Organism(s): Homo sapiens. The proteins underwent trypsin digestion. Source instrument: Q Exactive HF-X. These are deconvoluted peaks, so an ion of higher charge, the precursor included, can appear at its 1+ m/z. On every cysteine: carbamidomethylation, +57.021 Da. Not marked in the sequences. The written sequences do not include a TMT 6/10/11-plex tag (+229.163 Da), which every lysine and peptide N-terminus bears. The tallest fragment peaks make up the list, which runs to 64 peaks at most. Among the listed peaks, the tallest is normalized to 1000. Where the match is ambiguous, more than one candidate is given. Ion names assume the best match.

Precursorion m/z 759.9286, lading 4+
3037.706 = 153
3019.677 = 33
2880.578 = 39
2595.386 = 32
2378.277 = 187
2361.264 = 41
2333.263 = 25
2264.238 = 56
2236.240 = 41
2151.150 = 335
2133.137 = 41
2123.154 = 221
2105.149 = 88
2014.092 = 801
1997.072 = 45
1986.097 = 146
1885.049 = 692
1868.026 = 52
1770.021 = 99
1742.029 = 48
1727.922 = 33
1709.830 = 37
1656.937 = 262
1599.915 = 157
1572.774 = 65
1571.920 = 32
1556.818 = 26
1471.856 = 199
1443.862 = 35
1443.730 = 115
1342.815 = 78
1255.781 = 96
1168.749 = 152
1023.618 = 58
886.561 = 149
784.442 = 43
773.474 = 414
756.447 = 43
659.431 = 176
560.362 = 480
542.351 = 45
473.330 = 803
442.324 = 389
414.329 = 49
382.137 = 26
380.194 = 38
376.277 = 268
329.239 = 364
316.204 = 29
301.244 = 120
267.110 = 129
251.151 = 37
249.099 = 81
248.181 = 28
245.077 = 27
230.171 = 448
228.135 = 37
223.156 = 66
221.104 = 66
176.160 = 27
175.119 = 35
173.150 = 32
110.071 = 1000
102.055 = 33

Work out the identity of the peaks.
{"376.277": "y1 +K", "473.330": "y2 +P", "560.362": "y3 +S", "659.431": "y4 +V", "773.474": "y5 +N", "886.561": "y6 +I", "1023.618": "y7 +H", "2595.386": "y20", "329.239": "b1 +V", "442.324": "b2 +I", "1168.749": "b7", "1255.781": "b8 +S", "1342.815": "b9 +S", "1471.856": "b10 +E", "1599.915": "b11 +Q", "1656.937": "b12 +G", "1770.021": "b13 +L", "1885.049": "b14 +D", "2014.092": "b15 +E", "2151.150": "b16 +H", "2264.238": "b17 +I", "2378.277": "b18 +N", "542.351": "y3-H2O", "756.447": "y5-NH3", "1868.026": "b14-NH3", "1997.072": "b15-NH3", "2133.137": "b16-H2O", "2361.264": "b18-NH3", "301.244": "a1", "414.329": "a2", "1443.862": "a10", "1571.920": "a11", "1742.029": "a13", "1986.097": "a15", "2123.154": "a16", "2236.240": "a17", "223.156": "int(HI-CO)", "228.135": "int(IN)", "245.077": "int(DE)", "249.099": "int(EH-H2O)", "251.151": "int(HI)", "267.110": "int(EH)", "380.194": "int(EHI)", "382.137": "int(DEH)", "102.055": "imm E", "110.071": "imm H", "230.171": "cleaved tag"}

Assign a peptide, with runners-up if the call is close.
VIPSANKSSEQGLDEHINVSPK (secure)

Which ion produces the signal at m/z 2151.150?
For m/z 2151.150, the assignment is b16: the first 16 residues (VIPSANKSSEQGLDEH), charge 1+.